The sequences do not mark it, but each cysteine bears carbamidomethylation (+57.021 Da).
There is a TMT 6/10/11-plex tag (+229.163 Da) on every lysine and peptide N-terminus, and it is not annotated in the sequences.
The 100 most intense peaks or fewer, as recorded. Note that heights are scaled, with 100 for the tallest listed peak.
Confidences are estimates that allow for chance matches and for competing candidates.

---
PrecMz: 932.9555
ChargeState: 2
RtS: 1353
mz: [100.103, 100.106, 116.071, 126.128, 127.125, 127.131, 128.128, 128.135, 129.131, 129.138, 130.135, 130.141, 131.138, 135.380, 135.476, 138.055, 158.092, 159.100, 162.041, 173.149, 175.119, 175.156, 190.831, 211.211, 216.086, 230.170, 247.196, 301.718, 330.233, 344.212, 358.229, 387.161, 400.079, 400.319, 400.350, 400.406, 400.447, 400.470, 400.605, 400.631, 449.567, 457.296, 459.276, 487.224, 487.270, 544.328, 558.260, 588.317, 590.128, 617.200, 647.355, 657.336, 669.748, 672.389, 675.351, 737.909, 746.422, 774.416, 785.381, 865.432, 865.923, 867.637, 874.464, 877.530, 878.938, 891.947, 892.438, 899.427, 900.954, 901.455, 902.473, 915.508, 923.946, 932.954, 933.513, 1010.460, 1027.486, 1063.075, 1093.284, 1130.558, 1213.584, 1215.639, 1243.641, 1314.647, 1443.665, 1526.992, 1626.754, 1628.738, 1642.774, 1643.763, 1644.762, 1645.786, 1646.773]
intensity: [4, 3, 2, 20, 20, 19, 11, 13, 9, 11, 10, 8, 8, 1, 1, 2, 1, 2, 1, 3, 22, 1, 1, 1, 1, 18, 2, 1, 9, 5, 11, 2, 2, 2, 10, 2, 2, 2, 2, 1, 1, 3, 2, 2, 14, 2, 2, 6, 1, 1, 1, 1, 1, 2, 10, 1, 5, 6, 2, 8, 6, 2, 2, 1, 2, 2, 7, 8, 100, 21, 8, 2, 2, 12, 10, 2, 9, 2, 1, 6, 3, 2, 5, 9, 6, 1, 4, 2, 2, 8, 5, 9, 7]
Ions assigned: 900.954 = parent-CH4SO(2+), 175.119 = y1, 901.455 = parent-CH4SO(2+) isotope, 126.128 = reporter ion, 127.125 = reporter ion, 127.131 = reporter ion, 230.170 = tag ion, 487.270 = b2, 128.135 = reporter ion, 932.954 = parent(2+), 128.128 = reporter ion, 358.229 = b1, 129.138 = reporter ion, 675.351 = b4, 130.135 = reporter ion, 330.233 = a1, 129.131 = reporter ion, 1027.486 = y11-CH4SO, 131.138 = reporter ion, 899.427 = y10-CH4SO, 902.473 = b6, 130.141 = reporter ion, 774.416 = b5, 1130.558 = b10, 588.317 = b3, 746.422 = a5, 1243.641 = b11, 1213.584 = y13-CH4SO, 459.276 = a2, 558.260 = y5-CH4SO, 487.224 = y4-CH4SO, 923.946 = parent-H2O(2+), 387.161 = y3-NH3, 647.355 = a4, 158.092 = y1-NH3, 657.336 = b4-H2O
Potential peptides: {"QETSVQGGGGLAM[Oxidation]NDR": 0.99}
Formula: C71[13C]4H126N23[15N]O29S | Calculated mass: 1863.8948 Da | Precursor error: +0.9 ppm | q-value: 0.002 | Observed mass: 1863.896 Da | Order not shown by the fragments: A12-D15

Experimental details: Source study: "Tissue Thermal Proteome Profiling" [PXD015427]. Sample from Rattus norvegicus. Proteins were cut into peptides with trypsin. Run on Q Exactive, fragmented with HCD.